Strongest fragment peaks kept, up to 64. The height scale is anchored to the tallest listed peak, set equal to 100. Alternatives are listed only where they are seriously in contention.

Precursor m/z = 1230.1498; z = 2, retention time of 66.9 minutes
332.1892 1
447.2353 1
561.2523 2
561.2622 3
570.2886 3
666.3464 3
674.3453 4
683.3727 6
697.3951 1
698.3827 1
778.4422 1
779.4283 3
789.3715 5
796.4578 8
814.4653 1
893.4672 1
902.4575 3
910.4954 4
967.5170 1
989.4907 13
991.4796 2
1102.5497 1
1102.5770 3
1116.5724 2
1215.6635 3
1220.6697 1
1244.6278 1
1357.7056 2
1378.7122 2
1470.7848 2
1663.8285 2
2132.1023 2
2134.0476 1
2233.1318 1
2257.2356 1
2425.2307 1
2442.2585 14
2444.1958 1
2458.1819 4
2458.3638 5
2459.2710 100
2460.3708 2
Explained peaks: 332.1892 (y3 +GQK), 561.2622 (y5 +DN), 674.3453 (y6 +L), 789.3715 (y7 +D), 902.4575 (y8 +L), 989.4907 (y9 +S), 1102.5770 (y10 +I), 1215.6635 (y11 +L), 1378.7122 (y12 +Y), 1663.8285 (y15 +NGN), 1116.5724 (y20²⁺), 570.2886 (b5), 683.3727 (b6 +L), 796.4578 (b7 +I), 910.4954 (b8 +N), 967.5170 (b9 +G), 1244.6278 (b11 +NY), 1357.7056 (b12 +L), 1470.7848 (b13 +I), 666.3464 (b6-NH3), 778.4422 (b7-H2O), 779.4283 (b7-NH3), 893.4672 (b8-NH3), 2459.2710 (parent)
Candidate peptides:
#1 LNVNELINGNYLISLDLDNGQK: confident
Modifications: none
Molecular formula: C107H175N29O37
Monoisotopic mass: 2458.2704 Da
Precursor error: +6.0 ppm
Backbone bonds with an ion: 15 of 21
Neutral mass: 2458.285 Da

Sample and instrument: The sample material stems from Chryseobacterium nematophagum. Recorded for this sample: material: culture supernatant (secreted proteins); genotype: wild type; time: overnight culture; extract: TCA precipitation. Proteolytic enzyme: trypsin. Source instrument: timsTOF HT.